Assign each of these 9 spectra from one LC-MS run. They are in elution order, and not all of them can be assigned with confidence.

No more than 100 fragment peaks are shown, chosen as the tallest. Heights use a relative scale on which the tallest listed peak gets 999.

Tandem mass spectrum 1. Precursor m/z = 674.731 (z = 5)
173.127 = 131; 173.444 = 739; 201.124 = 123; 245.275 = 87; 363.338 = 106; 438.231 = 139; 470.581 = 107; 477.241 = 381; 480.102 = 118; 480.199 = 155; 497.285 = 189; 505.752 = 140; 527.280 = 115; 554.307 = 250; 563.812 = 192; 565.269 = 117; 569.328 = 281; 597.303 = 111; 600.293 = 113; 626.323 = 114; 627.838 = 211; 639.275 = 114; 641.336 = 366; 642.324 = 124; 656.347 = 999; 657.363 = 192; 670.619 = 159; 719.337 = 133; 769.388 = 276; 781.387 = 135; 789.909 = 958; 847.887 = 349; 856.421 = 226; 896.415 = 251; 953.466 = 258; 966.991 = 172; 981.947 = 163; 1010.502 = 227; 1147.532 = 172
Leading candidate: no confident match
Neutral mass: 3368.619 Da

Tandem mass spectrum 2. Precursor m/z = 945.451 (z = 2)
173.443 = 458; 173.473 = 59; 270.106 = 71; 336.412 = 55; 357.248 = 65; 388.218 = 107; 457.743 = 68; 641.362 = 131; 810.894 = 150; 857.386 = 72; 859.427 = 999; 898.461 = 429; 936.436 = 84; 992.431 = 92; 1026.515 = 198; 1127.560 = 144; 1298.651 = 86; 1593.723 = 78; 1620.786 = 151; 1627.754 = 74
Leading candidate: DGPPGPAGNTGAP[Oxidation]GSPGVSGPK
Confidence: 0.35
Alternative assignments: none in contention
Neutral mass: 1888.887 Da
Assignments: 270.106 b3 | 388.218 y4 | 641.362 y7 | 810.894 y19^2 | 859.427 y20^2 | 898.461 y10 | 936.436 parent-H2O^2 | 992.431 b12 | 1026.515 y12 | 1127.560 y13 | 1298.651 y15 | 1620.786 y19

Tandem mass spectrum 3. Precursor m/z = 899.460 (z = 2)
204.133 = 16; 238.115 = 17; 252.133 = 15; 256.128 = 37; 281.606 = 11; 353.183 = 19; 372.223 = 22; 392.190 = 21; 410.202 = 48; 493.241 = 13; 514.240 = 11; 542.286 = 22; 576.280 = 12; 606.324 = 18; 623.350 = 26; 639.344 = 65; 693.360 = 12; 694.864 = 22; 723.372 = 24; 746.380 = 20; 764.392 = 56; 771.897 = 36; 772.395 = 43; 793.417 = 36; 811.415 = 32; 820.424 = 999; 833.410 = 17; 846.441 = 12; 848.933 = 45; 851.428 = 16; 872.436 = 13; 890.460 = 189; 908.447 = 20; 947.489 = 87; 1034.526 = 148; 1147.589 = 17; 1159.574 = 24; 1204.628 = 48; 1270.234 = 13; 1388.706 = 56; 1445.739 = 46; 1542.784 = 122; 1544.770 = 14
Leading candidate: TGPPGPSGISGPPGPP[Oxidation]GPAGK
Confidence: 0.70
Alternative assignments: none in contention
Neutral mass: 1796.905 Da
Assignments: 204.133 y2 | 238.115 b3-H2O | 252.133 internal GPP | 256.128 b3 | 353.183 b4 | 372.223 y4 | 392.190 b5-H2O | 410.202 b5 | 493.241 internal PPGPSG | 542.286 y6 | 576.280 b7-H2O | 639.344 y7 | 694.864 y16^2 | 723.372 y17^2 | 746.380 b9-H2O | 764.392 b9 | 771.897 y18^2 | 772.395 y18^2+i | 793.417 y9 | 811.415 y19-H2O^2 | 820.424 y19^2 | 833.410 b10-H2O | 848.933 y20^2 | 851.428 b10 | 890.460 y10 | 908.447 b11 | 947.489 y11 | 1034.526 y12 | 1147.589 y13 | 1159.574 b14 | 1204.628 y14 | 1388.706 y16 | 1445.739 y17 | 1542.784 y18

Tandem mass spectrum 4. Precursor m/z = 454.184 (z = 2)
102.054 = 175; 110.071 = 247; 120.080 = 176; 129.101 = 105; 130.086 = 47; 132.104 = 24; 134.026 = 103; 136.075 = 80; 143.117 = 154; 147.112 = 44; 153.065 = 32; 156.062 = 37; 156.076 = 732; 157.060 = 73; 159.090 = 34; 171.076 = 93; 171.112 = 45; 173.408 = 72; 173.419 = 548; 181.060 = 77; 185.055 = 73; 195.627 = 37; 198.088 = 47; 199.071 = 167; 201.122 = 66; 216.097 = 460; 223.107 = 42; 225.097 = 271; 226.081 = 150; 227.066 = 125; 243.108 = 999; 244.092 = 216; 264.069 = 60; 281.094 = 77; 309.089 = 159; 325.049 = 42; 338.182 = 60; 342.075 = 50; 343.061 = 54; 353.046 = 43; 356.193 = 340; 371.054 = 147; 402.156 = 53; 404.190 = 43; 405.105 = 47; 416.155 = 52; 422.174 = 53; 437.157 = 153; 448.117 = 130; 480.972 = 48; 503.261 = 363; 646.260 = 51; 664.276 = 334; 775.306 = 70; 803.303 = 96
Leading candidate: NEC[Carboxymethyl]FLSH
Confidence: 0.98
Alternative assignments: none in contention
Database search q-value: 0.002 | Neutral mass: 906.353 Da
Assignments: 102.054 immonium E | 110.071 immonium H | 120.080 immonium F | 156.076 y1 | 201.122 internal LS | 216.097 a2 | 225.097 y2-H2O | 226.081 b2-H2O | 227.066 b2-NH3 | 243.108 y2 | 244.092 b2 | 281.094 internal C[Carboxymethyl]F-CO | 309.089 internal C[Carboxymethyl]F | 338.182 y3-H2O | 356.193 y3 | 405.105 b3 | 422.174 internal C[Carboxymethyl]FL | 503.261 y4 | 646.260 y5-H2O | 664.276 y5 | 775.306 y6-H2O

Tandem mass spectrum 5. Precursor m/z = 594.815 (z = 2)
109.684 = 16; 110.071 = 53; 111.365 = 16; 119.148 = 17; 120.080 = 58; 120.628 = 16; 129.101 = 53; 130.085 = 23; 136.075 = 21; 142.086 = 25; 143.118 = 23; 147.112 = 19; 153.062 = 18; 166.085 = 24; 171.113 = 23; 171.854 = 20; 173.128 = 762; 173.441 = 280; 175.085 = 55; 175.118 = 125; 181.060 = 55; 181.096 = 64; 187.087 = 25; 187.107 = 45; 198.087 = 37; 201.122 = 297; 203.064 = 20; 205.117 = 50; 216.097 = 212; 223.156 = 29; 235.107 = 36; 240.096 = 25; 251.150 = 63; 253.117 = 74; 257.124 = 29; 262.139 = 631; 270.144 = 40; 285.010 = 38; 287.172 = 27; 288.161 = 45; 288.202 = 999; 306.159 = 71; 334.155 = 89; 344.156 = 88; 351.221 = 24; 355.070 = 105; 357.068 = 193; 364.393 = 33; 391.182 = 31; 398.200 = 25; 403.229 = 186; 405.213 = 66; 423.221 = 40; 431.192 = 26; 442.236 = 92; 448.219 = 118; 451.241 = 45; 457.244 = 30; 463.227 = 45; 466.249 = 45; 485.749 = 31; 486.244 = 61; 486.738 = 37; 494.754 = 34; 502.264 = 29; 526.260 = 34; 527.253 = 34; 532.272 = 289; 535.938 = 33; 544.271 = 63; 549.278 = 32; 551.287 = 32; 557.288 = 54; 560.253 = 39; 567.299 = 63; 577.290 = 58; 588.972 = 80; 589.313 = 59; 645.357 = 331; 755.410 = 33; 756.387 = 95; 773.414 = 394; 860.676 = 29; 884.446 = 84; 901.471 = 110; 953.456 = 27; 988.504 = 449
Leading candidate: SLSQQIEN[Deamidated]IR
Confidence: 0.99
Alternative assignments: none in contention
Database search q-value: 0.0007 | Neutral mass: 1187.615 Da
Assignments: 173.128 a2 | 175.118 y1 | 198.087 internal SQ-H2O | 201.122 b2 | 216.097 internal SQ | 257.124 internal QQ | 270.144 b3-H2O | 288.202 y2 | 344.156 internal SQQ | 398.200 b4-H2O | 403.229 y3 | 442.236 y7-H2O^2 | 451.241 y7^2 | 485.749 y8-H2O^2 | 486.244 y8-NH3^2 | 494.754 y8^2 | 526.260 b5-H2O | 532.272 y4 | 544.271 b5 | 645.357 y5 | 755.410 y6-H2O | 756.387 y6-NH3 | 773.414 y6 | 884.446 y7-NH3 | 901.471 y7 | 988.504 y8

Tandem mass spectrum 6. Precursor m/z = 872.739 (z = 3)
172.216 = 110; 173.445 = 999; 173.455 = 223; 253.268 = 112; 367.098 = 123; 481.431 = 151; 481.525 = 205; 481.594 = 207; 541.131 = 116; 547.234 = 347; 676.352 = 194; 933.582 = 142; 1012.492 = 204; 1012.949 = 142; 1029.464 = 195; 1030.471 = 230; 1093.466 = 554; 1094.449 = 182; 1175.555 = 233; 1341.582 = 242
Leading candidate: VEKPTADAEAYVFTPNM[Oxidation]IC[Carboxymethyl]AGGEK picked at isotope +1
Confidence: 0.50
Alternative assignments: VEKPTADAEAYVFTP[Oxidation]NMIC[Carboxymethyl]AGGEK picked at isotope +1 (confidence 0.10)
Neutral mass: 2615.195 Da (M+1 peak)
Assignments, assuming the first: 547.234 y10^2 | 1012.492 b10 | 1029.464 y10-CH4SO | 1030.471 y10-CH4SO+i | 1093.466 y10 | 1175.555 b11 | 1341.582 y12

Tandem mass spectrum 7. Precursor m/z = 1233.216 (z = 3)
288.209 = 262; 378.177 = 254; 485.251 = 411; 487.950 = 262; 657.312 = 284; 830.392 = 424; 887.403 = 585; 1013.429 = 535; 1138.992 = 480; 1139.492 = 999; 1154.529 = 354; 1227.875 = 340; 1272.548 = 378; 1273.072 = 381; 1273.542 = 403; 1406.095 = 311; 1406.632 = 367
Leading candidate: GPQGHQGPAGPP[Oxidation]GPP[Oxidation]GPPGPPGVSGGGYDFGYDGDFYR
Confidence: 0.30
Alternative assignments: none in contention
Neutral mass: 3696.626 Da
Assignments: 485.251 y3 | 830.392 b9 | 887.403 b10 | 1013.429 y19^2 | 1138.992 y22^2 | 1139.492 y9 | 1154.529 b13 | 1272.548 y25^2 | 1406.095 y28^2

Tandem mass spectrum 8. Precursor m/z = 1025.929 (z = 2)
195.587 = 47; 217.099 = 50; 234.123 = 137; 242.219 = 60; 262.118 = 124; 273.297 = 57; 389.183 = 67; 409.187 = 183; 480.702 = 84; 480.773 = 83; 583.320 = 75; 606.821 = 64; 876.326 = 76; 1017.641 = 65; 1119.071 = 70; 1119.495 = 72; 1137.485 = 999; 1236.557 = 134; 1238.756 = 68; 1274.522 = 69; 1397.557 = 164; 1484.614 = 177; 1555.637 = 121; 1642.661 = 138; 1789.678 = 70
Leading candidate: NFFSASC[Carboxymethyl]VPC[Carboxymethyl]ADQSSFPK
Confidence: 0.90
Alternative assignments: none in contention
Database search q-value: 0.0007 | Neutral mass: 2049.843 Da
Assignments: 234.123 a2 | 262.118 b2 | 409.187 b3 | 1137.485 y10 | 1236.557 y11 | 1397.557 y12 | 1484.614 y13 | 1555.637 y14 | 1642.661 y15 | 1789.678 b16-H2O

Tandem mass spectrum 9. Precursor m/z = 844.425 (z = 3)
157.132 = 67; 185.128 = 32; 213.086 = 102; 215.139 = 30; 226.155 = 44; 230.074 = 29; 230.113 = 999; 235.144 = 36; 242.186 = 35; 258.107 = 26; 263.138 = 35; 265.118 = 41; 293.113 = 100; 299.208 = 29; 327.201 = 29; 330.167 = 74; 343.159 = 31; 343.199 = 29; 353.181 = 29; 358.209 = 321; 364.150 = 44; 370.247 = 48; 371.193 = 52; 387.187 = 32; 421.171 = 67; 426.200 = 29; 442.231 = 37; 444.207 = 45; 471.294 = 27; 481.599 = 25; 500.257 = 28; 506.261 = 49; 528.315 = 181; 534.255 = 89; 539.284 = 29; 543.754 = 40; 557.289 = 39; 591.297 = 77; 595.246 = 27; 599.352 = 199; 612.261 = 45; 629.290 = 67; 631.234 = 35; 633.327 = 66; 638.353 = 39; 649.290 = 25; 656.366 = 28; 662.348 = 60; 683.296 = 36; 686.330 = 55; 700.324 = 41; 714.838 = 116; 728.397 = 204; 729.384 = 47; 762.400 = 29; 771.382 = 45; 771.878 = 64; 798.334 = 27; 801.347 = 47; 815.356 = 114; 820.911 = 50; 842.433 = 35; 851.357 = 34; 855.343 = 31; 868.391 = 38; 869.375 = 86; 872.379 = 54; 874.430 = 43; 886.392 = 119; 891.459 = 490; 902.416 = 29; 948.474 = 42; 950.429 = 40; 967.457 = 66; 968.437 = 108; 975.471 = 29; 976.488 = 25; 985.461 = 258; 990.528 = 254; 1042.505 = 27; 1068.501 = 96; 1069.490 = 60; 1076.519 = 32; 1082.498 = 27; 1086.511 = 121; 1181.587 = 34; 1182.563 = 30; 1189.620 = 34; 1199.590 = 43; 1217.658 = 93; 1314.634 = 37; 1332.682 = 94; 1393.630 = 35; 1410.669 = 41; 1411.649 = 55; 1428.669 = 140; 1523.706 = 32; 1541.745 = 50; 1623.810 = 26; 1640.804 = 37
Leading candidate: AISNNEADAVTLDGGLVYEAGLKPN
Confidence: 0.99
Alternative assignments: none in contention
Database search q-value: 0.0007 | Neutral mass: 2530.253 Da
Assignments: 157.132 a2 | 185.128 b2 | 213.086 y2-NH3 | 215.139 internal TL | 226.155 internal KP | 230.113 y2 | 235.144 internal VY-CO | 242.186 internal LK | 258.107 internal ADA | 263.138 internal VY | 265.118 internal YE-CO | 293.113 internal YE | 299.208 internal GLK | 327.201 internal GGLV | 330.167 internal TLD | 358.209 y3 | 364.150 internal YEA | 370.247 internal AGLK | 371.193 internal EAGL | 387.187 internal DAVT | 421.171 internal YEAG | 471.294 y4 | 528.315 y5 | 599.352 y6 | 612.261 b6-NH3 | 629.290 b6 | 683.296 b7-NH3 | 700.324 b7 | 728.397 y7 | 798.334 b8-NH3 | 815.356 b8 | 868.391 b9-H2O | 869.375 b9-NH3 | 874.430 y8-NH3 | 886.392 b9 | 891.459 y8 | 967.457 b10-H2O | 968.437 b10-NH3 | 985.461 b10 | 990.528 y9 | 1068.501 b11-H2O | 1069.490 b11-NH3 | 1086.511 b11 | 1181.587 b12-H2O | 1182.563 b12-NH3 | 1199.590 b12 | 1217.658 y12 | 1314.634 b13 | 1332.682 y13 | 1411.649 b15-NH3 | 1428.669 b15 | 1541.745 b16 | 1640.804 b17

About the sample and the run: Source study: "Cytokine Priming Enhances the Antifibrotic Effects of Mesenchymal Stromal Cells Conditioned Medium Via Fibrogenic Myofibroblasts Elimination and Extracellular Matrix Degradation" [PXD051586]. Sample from Homo sapiens. Conditioned medium concentrated on 3 kDa filters, protein quantified by Bradford, trypsin digestion; label-free LC-MS/MS on Ultimate 3000 HPLC with Orbitrap Fusion; Mascot search against human SwissProt. The sample: strain: adipose-derived mesenchymal stromal cells; material: conditioned medium; treatment: none (resting); extract: proteins retained on 3 kDa filter. Digestion protease: trypsin. The instrument used was Orbitrap Fusion.